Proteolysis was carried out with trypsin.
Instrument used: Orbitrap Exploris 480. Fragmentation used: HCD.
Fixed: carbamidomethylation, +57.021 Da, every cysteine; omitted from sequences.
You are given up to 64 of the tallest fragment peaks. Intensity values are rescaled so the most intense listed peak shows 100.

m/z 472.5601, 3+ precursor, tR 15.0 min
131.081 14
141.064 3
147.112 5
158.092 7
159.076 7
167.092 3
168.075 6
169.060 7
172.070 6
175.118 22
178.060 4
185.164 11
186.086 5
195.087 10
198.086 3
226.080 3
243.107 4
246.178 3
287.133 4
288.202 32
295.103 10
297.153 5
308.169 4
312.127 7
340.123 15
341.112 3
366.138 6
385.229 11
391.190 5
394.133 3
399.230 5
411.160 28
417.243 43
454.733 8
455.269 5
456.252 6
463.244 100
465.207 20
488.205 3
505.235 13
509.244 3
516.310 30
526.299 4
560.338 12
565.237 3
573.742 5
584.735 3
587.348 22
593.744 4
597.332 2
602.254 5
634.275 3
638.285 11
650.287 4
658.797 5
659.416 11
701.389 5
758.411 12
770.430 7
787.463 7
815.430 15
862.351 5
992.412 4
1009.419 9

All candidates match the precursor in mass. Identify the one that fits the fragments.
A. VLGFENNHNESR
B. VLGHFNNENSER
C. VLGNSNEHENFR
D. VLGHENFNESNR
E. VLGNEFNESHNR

Best fit: B

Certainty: 99%
Marked peaks: 175.12 y1, 391.19 y3, 505.24 y4, 634.28 y5, 862.35 y7, 1009.42 y8, 573.74 y9(2+), 602.25 y10(2+), 658.80 y11(2+), 158.09 y1-NH3, 287.13 y2-NH3, 488.21 y4-NH3, 992.41 y8-NH3, 565.24 y9-NH3(2+), 593.74 y10-NH3(2+), 650.29 y11-NH3(2+), 185.16 a2